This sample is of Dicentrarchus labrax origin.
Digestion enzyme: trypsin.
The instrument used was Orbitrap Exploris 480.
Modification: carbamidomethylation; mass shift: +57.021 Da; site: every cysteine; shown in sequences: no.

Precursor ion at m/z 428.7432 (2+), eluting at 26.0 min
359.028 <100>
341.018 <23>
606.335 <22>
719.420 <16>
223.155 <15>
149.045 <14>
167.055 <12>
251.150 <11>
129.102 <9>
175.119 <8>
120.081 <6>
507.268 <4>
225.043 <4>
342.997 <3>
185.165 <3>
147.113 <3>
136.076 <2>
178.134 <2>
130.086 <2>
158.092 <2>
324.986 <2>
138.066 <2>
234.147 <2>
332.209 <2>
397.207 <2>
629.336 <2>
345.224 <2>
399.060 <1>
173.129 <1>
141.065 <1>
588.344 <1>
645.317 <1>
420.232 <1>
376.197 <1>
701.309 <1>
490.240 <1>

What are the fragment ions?
175.119: y1
507.268: y4
606.335: y5
719.420: y6
251.150: b2
158.092: y1-NH3
376.197: y3-NH3
490.240: y4-NH3
332.209: b3-H2O
223.155: a2
420.232: p-NH3^2
120.081: F immonium

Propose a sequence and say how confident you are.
{"HLVNFAR": "99%"}